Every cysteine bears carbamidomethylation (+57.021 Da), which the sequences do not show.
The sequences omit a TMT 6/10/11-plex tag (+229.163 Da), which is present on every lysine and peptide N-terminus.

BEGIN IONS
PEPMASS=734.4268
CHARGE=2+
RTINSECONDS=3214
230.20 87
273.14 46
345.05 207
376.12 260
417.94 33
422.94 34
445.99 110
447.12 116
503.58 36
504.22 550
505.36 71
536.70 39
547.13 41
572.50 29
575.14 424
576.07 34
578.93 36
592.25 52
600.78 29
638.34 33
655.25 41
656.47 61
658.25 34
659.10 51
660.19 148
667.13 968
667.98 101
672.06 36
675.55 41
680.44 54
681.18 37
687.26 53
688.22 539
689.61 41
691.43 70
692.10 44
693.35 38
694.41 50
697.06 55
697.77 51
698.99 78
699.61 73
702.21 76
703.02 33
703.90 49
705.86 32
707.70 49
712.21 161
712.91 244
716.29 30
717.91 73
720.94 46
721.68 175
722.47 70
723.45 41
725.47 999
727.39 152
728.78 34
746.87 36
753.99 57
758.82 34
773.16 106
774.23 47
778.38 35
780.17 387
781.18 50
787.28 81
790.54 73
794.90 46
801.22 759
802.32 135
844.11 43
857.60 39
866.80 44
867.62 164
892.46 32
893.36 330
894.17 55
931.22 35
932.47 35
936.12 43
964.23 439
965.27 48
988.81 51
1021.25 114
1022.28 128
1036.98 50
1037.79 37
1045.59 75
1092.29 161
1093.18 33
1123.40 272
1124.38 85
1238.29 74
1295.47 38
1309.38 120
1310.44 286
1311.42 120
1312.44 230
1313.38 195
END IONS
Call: DTELIYGAK
Certainty: near certain, 99%
PTMs: only the fixed ones; Theoretical neutral mass: 1466.8386 Da; Mass error: +0.3 ppm; Backbone bonds with an ion: 8 of 8; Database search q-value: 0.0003
Labelled peaks:
| m/z | ion |
|---|---|
| 345.05 | b1 |
| 376.12 | y1 |
| 417.94 | a2 |
| 445.99 | b2 |
| 447.12 | y2 |
| 504.22 | y3 |
| 505.36 | y3+i |
| 547.13 | a3 |
| 575.14 | b3 |
| 576.07 | b3+i |
| 660.19 | a4 |
| 667.13 | y4 |
| 667.98 | y4+i |
| 688.22 | b4 |
| 725.47 | precursor-H2O^2 |
| 773.16 | a5 |
| 780.17 | y5 |
| 781.18 | y5+i |
| 801.22 | b5 |
| 802.32 | b5+i |
| 893.36 | y6 |
| 894.17 | y6+i |
| 964.23 | b6 |
| 965.27 | b6+i |
| 1021.25 | b7 |
| 1022.28 | y7 |
| 1092.29 | b8 |
| 1093.18 | b8+i |
| 1123.40 | y8 |
| 1124.38 | y8+i |

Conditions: Source species: Mus musculus. Proteins were subjected to digestion with trypsin. Fragmentation method: CID. Fragments were measured at unit resolution, so match them within 0.5 m/z.